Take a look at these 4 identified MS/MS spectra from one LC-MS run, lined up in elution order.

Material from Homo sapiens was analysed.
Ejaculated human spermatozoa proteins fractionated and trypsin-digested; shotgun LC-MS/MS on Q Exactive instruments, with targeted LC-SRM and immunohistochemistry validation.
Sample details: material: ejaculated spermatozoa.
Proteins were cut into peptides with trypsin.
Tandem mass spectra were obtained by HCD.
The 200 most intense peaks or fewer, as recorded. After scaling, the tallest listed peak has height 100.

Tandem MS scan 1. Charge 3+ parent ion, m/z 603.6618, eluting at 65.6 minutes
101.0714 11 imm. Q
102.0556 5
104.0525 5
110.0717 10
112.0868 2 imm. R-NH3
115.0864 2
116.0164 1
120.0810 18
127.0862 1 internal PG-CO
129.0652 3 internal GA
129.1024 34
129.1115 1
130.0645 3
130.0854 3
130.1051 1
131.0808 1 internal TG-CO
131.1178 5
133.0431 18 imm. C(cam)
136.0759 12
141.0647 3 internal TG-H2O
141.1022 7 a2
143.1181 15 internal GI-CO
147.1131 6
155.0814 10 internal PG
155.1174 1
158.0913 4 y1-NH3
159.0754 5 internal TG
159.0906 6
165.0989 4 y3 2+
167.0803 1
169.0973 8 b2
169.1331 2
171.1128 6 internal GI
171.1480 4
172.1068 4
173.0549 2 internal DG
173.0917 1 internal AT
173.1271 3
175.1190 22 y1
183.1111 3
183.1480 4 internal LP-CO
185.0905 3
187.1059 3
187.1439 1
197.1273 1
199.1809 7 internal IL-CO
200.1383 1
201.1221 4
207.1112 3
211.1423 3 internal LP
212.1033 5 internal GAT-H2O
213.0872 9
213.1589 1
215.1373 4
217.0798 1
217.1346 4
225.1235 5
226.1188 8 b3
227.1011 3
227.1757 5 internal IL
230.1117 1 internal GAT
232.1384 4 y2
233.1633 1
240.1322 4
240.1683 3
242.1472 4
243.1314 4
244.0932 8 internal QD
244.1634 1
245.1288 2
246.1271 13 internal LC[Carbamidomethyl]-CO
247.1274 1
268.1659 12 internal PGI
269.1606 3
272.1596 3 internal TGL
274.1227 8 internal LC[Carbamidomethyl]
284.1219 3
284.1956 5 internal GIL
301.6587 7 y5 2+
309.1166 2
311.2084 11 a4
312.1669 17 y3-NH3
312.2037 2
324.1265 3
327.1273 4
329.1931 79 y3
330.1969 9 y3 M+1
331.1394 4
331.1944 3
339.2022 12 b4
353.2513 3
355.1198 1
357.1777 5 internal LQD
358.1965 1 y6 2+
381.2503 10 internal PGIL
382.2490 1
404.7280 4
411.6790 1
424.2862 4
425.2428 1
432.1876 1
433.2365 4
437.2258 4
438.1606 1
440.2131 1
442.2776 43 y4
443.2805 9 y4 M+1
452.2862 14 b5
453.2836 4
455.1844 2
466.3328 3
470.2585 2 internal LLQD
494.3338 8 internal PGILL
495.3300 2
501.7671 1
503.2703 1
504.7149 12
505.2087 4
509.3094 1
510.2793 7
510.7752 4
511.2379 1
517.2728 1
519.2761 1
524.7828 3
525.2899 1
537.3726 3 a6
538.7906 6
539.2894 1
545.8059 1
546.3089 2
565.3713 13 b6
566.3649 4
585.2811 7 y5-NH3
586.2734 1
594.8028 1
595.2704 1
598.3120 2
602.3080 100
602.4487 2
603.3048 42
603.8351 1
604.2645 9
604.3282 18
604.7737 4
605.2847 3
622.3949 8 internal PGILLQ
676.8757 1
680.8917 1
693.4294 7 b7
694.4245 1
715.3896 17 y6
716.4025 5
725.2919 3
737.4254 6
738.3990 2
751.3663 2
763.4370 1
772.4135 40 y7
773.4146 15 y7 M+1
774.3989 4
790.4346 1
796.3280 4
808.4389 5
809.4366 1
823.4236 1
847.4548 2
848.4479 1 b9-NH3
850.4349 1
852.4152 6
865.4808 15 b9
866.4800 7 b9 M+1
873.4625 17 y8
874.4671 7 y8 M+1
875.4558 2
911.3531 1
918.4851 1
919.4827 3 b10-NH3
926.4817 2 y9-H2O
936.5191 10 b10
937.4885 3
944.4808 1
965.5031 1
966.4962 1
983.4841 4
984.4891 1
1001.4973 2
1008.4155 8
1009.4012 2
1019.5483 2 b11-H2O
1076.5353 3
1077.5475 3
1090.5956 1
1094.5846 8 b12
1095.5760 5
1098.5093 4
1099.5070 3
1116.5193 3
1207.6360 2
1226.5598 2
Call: APGILLQDGATGLC[Carbamidomethyl]LPGR
Reliability: 99%
Intensity explained: 51%

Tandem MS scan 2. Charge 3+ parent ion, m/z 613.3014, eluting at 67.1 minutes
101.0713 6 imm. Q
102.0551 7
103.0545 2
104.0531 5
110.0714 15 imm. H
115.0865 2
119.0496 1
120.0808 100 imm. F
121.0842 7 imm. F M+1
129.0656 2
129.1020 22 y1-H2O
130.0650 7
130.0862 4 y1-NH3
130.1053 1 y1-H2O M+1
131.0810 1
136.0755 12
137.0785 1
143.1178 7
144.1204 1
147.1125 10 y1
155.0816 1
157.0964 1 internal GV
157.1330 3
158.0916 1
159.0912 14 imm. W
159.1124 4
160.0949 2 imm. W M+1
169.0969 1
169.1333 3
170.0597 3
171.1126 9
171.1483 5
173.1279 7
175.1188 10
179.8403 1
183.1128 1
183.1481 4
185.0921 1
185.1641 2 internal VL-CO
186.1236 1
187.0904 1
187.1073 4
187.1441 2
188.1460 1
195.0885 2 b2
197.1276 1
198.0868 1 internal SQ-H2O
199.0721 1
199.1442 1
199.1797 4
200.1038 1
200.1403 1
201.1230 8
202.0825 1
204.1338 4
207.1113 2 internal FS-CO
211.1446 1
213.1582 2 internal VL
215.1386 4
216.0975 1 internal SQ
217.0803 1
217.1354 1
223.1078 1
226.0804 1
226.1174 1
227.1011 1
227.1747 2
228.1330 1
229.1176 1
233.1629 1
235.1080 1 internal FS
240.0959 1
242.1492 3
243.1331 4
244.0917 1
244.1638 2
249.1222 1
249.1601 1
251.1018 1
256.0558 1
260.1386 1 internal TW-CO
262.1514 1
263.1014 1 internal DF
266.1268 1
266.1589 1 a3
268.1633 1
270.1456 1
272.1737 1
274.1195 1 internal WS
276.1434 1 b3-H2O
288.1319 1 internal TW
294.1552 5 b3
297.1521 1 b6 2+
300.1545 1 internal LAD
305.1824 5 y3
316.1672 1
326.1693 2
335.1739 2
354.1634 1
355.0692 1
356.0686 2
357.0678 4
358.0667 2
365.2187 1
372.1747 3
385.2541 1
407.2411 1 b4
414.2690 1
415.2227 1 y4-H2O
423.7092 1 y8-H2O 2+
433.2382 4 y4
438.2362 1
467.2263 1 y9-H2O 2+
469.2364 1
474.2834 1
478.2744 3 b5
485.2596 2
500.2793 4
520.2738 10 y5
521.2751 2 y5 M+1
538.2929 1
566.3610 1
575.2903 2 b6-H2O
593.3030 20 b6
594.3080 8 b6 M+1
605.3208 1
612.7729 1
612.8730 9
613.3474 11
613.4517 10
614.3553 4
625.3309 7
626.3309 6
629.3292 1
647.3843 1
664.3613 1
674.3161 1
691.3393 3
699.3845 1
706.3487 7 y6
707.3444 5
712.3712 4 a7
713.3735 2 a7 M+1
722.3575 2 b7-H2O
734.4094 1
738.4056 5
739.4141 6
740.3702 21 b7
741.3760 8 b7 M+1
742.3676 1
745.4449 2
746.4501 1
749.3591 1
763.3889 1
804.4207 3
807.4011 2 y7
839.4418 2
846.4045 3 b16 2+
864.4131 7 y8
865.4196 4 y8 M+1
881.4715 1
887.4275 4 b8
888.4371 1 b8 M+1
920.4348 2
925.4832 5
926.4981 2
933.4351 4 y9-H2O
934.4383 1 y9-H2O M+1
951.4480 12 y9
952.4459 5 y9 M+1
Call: HGVLADFFSGTWSQGTK
Reliability: 99%
Intensity explained: 55%

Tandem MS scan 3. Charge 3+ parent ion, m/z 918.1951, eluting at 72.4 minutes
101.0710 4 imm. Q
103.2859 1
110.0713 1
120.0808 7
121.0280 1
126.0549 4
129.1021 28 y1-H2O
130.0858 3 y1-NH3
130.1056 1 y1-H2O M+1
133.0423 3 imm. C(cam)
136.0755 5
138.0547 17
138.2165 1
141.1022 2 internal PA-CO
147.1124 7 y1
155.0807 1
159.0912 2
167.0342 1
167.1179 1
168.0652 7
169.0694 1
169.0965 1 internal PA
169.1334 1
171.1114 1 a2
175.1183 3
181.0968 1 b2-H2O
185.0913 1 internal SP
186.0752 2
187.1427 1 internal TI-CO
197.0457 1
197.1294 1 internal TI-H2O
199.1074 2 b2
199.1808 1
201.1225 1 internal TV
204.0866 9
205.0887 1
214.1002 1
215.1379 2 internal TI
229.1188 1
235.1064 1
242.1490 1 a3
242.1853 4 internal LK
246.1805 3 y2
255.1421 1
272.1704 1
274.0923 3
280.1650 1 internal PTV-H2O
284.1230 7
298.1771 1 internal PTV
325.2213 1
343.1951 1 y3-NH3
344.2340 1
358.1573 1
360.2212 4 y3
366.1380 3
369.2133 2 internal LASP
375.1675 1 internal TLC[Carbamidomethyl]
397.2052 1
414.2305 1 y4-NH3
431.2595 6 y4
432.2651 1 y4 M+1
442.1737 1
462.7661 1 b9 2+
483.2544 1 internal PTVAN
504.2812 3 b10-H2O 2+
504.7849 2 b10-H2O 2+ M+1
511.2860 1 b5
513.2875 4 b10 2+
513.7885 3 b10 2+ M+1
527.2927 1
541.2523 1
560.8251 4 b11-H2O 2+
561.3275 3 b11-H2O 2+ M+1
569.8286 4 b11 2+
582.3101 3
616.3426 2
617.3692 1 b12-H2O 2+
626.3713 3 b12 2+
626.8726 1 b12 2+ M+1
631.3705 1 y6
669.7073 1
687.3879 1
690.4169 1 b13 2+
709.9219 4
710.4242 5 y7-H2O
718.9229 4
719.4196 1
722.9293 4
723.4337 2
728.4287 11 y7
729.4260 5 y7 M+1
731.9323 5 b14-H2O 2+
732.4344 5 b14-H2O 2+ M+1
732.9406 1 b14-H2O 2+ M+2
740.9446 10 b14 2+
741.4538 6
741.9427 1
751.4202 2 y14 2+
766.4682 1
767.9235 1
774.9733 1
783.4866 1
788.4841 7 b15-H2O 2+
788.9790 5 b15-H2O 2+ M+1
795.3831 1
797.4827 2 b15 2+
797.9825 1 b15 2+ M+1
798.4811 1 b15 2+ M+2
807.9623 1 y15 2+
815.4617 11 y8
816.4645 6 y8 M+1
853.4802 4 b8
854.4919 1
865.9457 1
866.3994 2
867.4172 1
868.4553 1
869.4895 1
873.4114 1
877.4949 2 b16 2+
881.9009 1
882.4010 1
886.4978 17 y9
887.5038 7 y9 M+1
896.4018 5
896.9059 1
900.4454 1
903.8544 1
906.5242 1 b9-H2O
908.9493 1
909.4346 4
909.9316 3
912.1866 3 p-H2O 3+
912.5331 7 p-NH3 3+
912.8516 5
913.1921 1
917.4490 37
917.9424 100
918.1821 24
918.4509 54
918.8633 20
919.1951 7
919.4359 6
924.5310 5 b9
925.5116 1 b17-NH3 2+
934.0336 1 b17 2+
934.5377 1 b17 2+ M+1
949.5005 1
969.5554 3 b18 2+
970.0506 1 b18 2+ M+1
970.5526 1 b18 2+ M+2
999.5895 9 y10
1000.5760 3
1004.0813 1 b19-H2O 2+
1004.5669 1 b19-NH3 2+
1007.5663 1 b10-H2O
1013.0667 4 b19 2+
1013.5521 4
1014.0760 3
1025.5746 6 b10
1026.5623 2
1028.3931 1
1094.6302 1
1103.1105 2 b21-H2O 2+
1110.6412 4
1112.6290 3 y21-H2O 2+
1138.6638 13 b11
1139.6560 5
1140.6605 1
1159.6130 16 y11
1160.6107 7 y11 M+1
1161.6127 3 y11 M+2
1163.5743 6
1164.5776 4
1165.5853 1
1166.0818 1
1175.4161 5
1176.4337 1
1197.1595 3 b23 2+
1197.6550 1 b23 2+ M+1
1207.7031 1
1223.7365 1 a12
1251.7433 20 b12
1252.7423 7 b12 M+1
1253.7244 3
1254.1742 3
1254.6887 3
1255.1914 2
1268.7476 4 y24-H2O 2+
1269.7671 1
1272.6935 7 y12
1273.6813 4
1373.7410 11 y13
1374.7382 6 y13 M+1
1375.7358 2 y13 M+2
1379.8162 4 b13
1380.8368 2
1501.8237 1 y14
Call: TPAQLRSVATILKTLC[Carbamidomethyl]LASPTVANVK
Reliability: 99%
Intensity explained: 45%

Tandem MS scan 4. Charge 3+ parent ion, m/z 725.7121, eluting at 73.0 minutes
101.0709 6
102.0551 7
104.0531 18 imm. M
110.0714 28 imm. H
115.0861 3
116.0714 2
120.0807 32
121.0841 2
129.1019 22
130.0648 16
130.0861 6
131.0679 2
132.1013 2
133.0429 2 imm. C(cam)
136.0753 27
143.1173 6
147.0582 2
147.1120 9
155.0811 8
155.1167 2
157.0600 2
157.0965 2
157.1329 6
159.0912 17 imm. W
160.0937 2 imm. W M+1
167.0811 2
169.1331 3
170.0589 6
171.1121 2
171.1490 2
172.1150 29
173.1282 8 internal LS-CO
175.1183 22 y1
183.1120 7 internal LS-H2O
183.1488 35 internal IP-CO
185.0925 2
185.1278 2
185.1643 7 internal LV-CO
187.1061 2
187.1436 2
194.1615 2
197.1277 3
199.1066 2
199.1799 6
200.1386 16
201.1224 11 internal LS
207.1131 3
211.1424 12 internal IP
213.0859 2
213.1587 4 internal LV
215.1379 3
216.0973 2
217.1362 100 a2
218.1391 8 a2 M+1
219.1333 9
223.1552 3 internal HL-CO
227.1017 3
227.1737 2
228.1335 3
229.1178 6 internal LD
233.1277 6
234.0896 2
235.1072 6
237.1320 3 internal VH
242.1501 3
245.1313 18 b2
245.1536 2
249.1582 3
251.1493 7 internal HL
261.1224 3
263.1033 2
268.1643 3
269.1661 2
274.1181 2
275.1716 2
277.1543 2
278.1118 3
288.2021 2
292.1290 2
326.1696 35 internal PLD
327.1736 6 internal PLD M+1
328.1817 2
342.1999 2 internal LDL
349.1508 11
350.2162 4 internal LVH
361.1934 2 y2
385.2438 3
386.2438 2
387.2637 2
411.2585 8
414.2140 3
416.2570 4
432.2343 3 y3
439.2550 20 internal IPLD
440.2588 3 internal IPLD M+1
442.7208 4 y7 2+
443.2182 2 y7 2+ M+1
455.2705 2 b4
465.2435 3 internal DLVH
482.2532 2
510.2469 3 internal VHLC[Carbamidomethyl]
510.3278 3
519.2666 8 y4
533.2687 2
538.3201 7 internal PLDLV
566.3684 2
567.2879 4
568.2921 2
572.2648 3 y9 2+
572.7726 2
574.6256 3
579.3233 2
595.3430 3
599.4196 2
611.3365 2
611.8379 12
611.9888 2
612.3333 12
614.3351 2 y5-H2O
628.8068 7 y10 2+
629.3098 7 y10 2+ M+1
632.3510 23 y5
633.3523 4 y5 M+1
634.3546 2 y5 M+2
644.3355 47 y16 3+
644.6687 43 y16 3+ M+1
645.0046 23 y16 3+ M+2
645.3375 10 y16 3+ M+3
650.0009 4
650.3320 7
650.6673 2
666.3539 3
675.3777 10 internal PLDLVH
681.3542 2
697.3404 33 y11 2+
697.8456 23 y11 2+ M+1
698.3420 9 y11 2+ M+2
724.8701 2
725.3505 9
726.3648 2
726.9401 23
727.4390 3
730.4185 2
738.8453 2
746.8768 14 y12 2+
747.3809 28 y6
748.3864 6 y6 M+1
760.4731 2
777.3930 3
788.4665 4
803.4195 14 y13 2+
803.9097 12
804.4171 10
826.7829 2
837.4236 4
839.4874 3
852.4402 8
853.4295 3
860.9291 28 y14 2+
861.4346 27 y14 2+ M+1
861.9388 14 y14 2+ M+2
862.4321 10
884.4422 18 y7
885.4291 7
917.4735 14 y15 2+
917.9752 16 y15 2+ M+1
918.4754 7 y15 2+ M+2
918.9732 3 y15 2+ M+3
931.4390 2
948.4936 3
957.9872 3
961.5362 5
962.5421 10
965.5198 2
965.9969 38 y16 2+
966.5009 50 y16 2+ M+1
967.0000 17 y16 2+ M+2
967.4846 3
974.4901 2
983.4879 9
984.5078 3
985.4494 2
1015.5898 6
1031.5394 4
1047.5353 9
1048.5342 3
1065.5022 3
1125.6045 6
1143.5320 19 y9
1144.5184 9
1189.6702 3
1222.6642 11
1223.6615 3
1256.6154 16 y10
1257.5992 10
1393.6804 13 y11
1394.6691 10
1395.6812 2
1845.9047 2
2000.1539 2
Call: MIPLDLVHLC[Carbamidomethyl]VHDLSAWR
Reliability: 99%
Intensity explained: 60%